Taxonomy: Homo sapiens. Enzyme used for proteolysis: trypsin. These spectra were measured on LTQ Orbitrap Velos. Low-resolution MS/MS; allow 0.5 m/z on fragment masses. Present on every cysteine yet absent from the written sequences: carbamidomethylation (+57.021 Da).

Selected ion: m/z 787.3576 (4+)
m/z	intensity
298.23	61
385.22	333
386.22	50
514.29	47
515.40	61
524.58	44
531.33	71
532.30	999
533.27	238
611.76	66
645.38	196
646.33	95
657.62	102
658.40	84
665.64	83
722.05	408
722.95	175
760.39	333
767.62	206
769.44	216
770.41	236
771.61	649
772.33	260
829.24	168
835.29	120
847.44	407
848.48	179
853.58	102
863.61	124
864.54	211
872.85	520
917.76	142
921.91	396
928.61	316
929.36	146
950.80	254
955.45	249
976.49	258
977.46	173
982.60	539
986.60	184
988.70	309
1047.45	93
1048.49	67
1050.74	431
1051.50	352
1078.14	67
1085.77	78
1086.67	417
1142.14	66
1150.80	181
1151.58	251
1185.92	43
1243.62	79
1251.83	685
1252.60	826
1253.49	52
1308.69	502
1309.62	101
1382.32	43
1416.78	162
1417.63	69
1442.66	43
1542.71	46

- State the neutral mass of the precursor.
  M = (m/z − 1.00728) × 4 = 3145.401 Da.

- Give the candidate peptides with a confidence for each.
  {"ALVLDCHYPEDEVGQEDEAESDIFSIR(+10)": "99%"}

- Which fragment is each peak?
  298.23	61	y_2
385.22	333	y_3
386.22	50	y_3 13C
514.29	47	y_4-H2O
515.40	61	unknown
524.58	44	unknown
531.33	71	unknown
532.30	999	y_4
533.27	238	y_4 13C
611.76	66	unknown
645.38	196	y_5
646.33	95	y_5 13C
657.62	102	b_11++
658.40	84	unknown
665.64	83	unknown
722.05	408	b_12++
722.95	175	unknown
760.39	333	y_6
767.62	206	unknown
769.44	216	unknown
770.41	236	unknown
771.61	649	b_13++
772.33	260	unknown
829.24	168	unknown
835.29	120	unknown
847.44	407	y_7
848.48	179	y_7 13C
853.58	102	unknown
863.61	124	unknown
864.54	211	unknown
872.85	520	unknown
917.76	142	y_16++ or y_23+++
921.91	396	unknown
928.61	316	b_16++
929.36	146	unknown
950.80	254	unknown
955.45	249	y_24+++ or b_8-NH3
976.49	258	y_8
977.46	173	y_8 13C
982.60	539	unknown
986.60	184	unknown
988.70	309	unknown
1047.45	93	y_9
1048.49	67	y_9 13C
1050.74	431	b_18++
1051.50	352	unknown
1078.14	67	unknown
1085.77	78	unknown
1086.67	417	unknown
1142.14	66	unknown
1150.80	181	b_20++
1151.58	251	unknown
1185.92	43	unknown
1243.62	79	unknown
1251.83	685	b_22++
1252.60	826	unknown
1253.49	52	unknown
1308.69	502	unknown
1309.62	101	unknown
1382.32	43	unknown
1416.78	162	unknown
1417.63	69	unknown
1442.66	43	b_12
1542.71	46	unknown